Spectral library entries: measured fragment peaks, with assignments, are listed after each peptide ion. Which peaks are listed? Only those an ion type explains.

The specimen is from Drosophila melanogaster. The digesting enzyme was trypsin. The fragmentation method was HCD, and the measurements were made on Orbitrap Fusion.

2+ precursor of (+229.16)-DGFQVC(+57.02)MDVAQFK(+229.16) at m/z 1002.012
120.081   202 Imm-F
230.170   999 cleaved tag
345.197   172 b(1)
376.275   343 y(1)
402.219   156 b(2)
407.105   90 internal C(+57.02)MD
521.293   154 a(3)
523.344   324 y(2)
549.288   173 b(3)
649.351   182 a(4)
651.404   136 y(3)
677.346   588 b(4)
722.440   252 y(4)
748.419   98 a(5)
776.416   233 b(5)
821.509   196 y(5)
936.533   100 y(6)
993.498   77 precursor-NH3(2+)
1067.488   88 b(7)
1182.513   568 b(8)
1227.606   179 y(8)
1281.581   168 b(9)
1352.620   173 b(10)
P(correct): 0.99

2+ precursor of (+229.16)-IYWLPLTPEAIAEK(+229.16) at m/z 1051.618
136.076   128 Imm-Y
211.144   102 internal LP
227.102   91 internal PE
230.170   999 cleaved tag
312.191   118 internal PLT
315.259   225 a(1)
343.253   556 b(1)
376.275   486 y(1)
478.321   105 a(2)
505.318   138 y(2)
506.317   912 b(2)
576.355   250 y(3)
664.402   388 a(3)
692.396   714 b(3)
760.477   121 y(5)
805.480   545 b(4)
986.570   530 y(7)
1087.617   140 y(8)
1116.657   130 b(7)
1297.748   302 y(10)
P(correct): 0.99

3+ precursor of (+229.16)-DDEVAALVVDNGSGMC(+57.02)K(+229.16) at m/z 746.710
133.043   20 Imm-C(cam)
157.133   12 internal AL-CO
171.149   40 internal VV-CO
172.071   23 internal NG
185.128   13 internal AL
185.165   30 internal LV-CO
187.107   17 internal VD-CO
199.144   22 internal VV
213.159   23 internal LV
215.102   25 internal VD
230.077   25 internal DN
230.170   202 cleaved tag
268.656   23 y(2)(2+)
287.098   24 internal DNG
314.170   13 internal VVD
345.197   20 b(1)
376.275   181 y(1)
386.166   15 internal VDNG
460.223   84 b(2)
536.306   344 y(2)
561.271   29 a(3)
589.266   230 b(3)
660.339   47 a(4)
667.346   93 y(3)
670.323   12 b(4)-H2O
688.334   324 b(4)
724.367   219 y(4)
731.375   28 y(12)-H2O(2+)
759.371   556 b(5)
802.413   60 a(6)
811.399   96 y(5)
830.408   999 b(6)
850.411   11 y(6)-H2O
868.421   111 y(6)
915.497   43 a(7)
943.492   420 b(7)
965.438   25 y(7)-NH3
982.463   84 y(7)
1014.566   10 a(8)
1042.561   97 b(8)
1079.480   13 y(8)-H2O
1080.466   60 y(8)-NH3
1097.490   99 y(8)
1141.628   12 b(9)
1142.629   14 b(9)+i
1179.533   33 y(9)-NH3
1196.558   51 y(9)
1256.658   12 b(10)
P(correct): 0.99

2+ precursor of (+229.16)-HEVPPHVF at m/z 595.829
110.071   661 Imm-H
120.081   17 Imm-F
166.086   49 y(1)
167.118   106 internal PP-CO
195.112   63 internal PP
207.124   218 internal PH-CO
209.139   114 internal HV-CO
230.170   268 cleaved tag
235.118   246 internal PH
237.134   127 internal HV
265.154   32 y(2)
332.171   112 internal PPH
334.187   45 internal PHV
337.694   16 b(4)-H2O(2+)
339.234   72 a(1)
346.700   870 b(4)(2+)
367.228   257 b(1)
395.226   74 b(5)(2+)
402.213   73 y(3)
431.239   61 internal VPPH
454.750   26 b(6)-H2O(2+)
463.755   109 b(6)(2+)
468.276   131 a(2)
496.271   999 b(2)
499.265   44 y(4)
567.344   197 a(3)
577.329   124 b(3)-H2O
692.392   100 b(4)
926.505   19 b(6)
P(correct): 0.98

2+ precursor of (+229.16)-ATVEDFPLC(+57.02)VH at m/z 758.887
110.071   352 Imm-H
120.081   225 Imm-F
133.043   119 Imm-C(cam)
156.077   858 y(1)
183.149   77 internal PL-CO
211.144   61 internal PL
230.170   118 cleaved tag
237.134   35 y(2)-H2O
245.076   18 internal ED
245.128   10 internal FP
255.145   114 y(2)
273.212   32 a(1)
301.207   76 b(1)
371.174   78 internal PLC(+57.02)
374.259   18 a(2)
402.254   111 b(2)
415.175   79 y(3)
470.243   17 internal PLC(+57.02)V
473.328   42 a(3)
483.312   17 b(3)-H2O
501.323   117 b(3)
602.371   27 a(4)
625.312   36 y(5)
630.365   112 b(4)
727.382   33 b(5)-H2O
745.392   999 b(5)
864.465   122 a(6)
874.450   30 b(6)-H2O
892.460   588 b(6)
989.513   81 b(7)
1074.602   35 a(8)
1102.597   93 b(8)
1234.632   47 a(9)
1262.626   37 b(9)
P(correct): 0.99

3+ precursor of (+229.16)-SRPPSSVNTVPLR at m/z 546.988
112.087   160 Imm-R-NH3
157.108   40 y(1)-H2O
158.092   134 y(1)-NH3
175.119   999 y(1)
183.149   241 internal PL-CO
211.144   191 internal PL
216.098   45 internal NT
230.170   573 cleaved tag
237.155   59 b(2)(2+)
271.175   101 y(2)-NH3
277.168   231 b(3)-NH3(2+)
368.228   461 y(3)-NH3
385.255   384 y(3)
421.239   239 b(6)(2+)
456.276   582 b(2)-NH3
470.773   82 b(7)(2+)
473.302   50 b(2)
484.323   161 y(4)
527.795   489 b(8)(2+)
535.302   71 y(10)(2+)
540.983   105 precursor-H2O(3+)
553.327   47 b(3)-NH3
569.312   253 b(9)-H2O(2+)
578.319   920 b(9)(2+)
583.830   116 y(11)(2+)
585.372   199 y(5)
618.847   93 b(10)-H2O(2+)
627.852   276 b(10)(2+)
653.366   66 y(12)-NH3(2+)
682.383   60 y(6)-NH3
699.413   477 y(6)
732.920   68 b(12)(2+)
737.413   128 b(5)-NH3
781.453   40 y(7)-NH3
798.481   95 y(7)
824.445   188 b(6)-NH3
885.515   90 y(8)
972.544   123 y(9)
1054.581   94 b(8)
1069.594   114 y(10)
1127.634   80 a(9)
1137.615   36 b(9)-H2O
1155.630   129 b(9)
1166.651   310 y(11)
1226.699   58 a(10)
1254.694   67 b(10)
P(correct): 0.99